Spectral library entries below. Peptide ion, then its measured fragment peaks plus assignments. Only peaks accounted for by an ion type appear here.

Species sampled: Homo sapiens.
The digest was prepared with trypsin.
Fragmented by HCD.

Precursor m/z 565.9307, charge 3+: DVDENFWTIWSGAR
pic 120.081 / 84 = Imm-F
pic 158.093 / 41 = y1-NH3
pic 159.092 / 484 = Imm-W
pic 175.119 / 105 = y1
pic 187.107 / 716 = a2
pic 215.102 / 143 = b2
pic 217.081 / 56 = internal DE-CO
pic 226.082 / 19 = internal EN-H2O
pic 229.130 / 19 = y2-NH3
pic 234.124 / 55 = internal NF-CO
pic 244.092 / 34 = internal EN
pic 245.076 / 129 = internal DE
pic 262.118 / 38 = internal NF
pic 280.134 / 92 = y5-NH3++
pic 286.151 / 39 = y3-NH3
pic 288.648 / 22 = y5++
pic 303.177 / 147 = y3
pic 330.129 / 47 = b3
pic 334.155 / 21 = internal FW
pic 341.109 / 33 = internal DEN-H2O
pic 359.119 / 179 = internal DEN
pic 373.186 / 48 = y4-NH3
pic 390.209 / 440 = y4
pic 391.161 / 19 = internal ENF
pic 459.171 / 28 = b4
pic 506.188 / 98 = internal DENF
pic 556.188 / 22 = b5-NH3
pic 558.278 / 44 = y5-H2O
pic 559.264 / 67 = y5-NH3
pic 573.214 / 43 = b5
pic 576.289 / 999 = y5
pic 689.373 / 307 = y6
pic 703.256 / 38 = b6-NH3
pic 720.283 / 125 = b6
pic 772.411 / 20 = y7-H2O
pic 790.419 / 433 = y7
pic 958.488 / 65 = y8-H2O
pic 976.499 / 139 = y8
pic 989.392 / 20 = b8-H2O
pic 990.392 / 24 = b8-NH3
pic 1007.413 / 22 = b8
pic 1123.564 / 21 = y9
Chance of being right: 99%